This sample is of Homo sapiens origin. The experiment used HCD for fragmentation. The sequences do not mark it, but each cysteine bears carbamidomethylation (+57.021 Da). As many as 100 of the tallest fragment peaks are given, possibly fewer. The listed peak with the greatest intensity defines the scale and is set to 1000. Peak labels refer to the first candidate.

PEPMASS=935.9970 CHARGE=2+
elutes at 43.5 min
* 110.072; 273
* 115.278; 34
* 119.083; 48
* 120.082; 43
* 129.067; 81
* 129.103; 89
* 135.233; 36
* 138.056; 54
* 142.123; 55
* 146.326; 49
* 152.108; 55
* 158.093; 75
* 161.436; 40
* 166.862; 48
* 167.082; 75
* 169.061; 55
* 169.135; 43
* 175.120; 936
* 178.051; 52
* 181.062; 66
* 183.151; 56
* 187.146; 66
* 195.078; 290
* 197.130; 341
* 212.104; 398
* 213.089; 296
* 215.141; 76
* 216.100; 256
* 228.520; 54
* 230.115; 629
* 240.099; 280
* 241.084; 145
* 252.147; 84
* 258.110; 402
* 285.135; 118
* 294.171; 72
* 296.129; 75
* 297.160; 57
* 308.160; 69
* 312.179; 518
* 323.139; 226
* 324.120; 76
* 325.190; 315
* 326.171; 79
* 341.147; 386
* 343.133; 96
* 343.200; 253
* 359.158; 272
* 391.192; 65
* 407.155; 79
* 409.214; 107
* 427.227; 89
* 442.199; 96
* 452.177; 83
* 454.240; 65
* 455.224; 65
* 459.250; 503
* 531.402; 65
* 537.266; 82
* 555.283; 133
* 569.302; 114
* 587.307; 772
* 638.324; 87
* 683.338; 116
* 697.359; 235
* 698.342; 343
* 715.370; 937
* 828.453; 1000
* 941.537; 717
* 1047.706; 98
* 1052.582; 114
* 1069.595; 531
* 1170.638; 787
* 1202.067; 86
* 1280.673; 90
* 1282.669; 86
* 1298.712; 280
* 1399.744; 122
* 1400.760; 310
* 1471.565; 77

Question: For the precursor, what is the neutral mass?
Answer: Taking the proton mass 1.00728 off the m/z and then multiplying by 2 gives 1869.979 Da.

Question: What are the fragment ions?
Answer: 110.07: H immonium, 120.08: F immonium, 158.09: y1-NH3, 175.12: y1, 187.15: a2, 197.13: b2-H2O, 212.10: TQ-H2O internal, 215.14: b2, 230.12: TQ internal, 240.10: QE-H2O internal, 258.11: QE internal, 285.14: FH internal, 294.17: y2-H2O, 312.18: y2, 325.19: b3-H2O, 326.17: b3-NH3, 341.15: TQE-H2O internal, 343.20: b3, 359.16: TQE internal, 454.24: b4-H2O, 455.22: b4-NH3, 459.25: y3, 555.28: b5-H2O, 587.31: y4, 683.34: b6-H2O, 698.34: y5-NH3, 715.37: y5, 828.45: y6, 941.54: y7, 1052.58: y8-NH3, 1069.60: y8, 1170.64: y9, 1298.71: y10, 1399.74: y11

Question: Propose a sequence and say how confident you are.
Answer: LTQETQTQLLQQFHR
Chance of being right: 0.99

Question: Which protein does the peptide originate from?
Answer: Matrix metalloproteinase-26 (MMP26, Q9NRE1), residues 49 to 63.

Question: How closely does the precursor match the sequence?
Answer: The deviation from the calculated m/z of 935.9921 is +5.2 ppm.